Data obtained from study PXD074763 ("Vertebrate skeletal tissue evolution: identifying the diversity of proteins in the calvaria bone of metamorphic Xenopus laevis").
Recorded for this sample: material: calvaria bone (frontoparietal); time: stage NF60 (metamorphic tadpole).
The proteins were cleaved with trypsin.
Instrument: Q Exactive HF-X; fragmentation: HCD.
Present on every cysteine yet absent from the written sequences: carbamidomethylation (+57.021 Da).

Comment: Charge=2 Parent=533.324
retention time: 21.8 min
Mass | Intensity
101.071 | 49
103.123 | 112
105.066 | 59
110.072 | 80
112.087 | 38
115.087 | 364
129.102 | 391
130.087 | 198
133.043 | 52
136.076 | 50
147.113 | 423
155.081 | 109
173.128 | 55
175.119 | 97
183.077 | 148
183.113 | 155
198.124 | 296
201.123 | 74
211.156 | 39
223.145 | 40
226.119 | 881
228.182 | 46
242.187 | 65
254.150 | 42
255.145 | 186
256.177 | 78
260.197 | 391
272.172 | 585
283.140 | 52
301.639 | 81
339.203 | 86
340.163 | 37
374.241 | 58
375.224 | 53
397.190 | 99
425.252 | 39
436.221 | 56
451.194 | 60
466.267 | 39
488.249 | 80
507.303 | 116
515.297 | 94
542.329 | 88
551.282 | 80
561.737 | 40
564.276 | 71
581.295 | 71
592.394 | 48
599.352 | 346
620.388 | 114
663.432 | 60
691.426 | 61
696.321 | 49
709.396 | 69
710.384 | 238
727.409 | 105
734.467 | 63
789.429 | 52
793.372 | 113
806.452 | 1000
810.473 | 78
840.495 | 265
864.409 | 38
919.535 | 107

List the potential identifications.
RVPPGLADLK, probability 0.99

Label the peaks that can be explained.
b8: 806.452
y1: 147.113
y1-H2O: 129.102
y2: 260.197
y1-NH3: 130.087
b5: 507.303
b6: 620.388
b9: 919.535
internal-PGLA: 339.203
internal-PPGLAD: 551.282
y8: 810.473
b2: 256.177
y2-H2O: 242.187
b7: 691.426
a7: 663.432
y3: 375.224
b8-NH3: 789.429
a6: 592.394
a2: 228.182
R-NH3 immonium: 112.087

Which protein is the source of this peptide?
Asporin L homeolog (aspn.L, Q5XHD6), residues 302 to 311 (not unique: other genes encoding it, 1).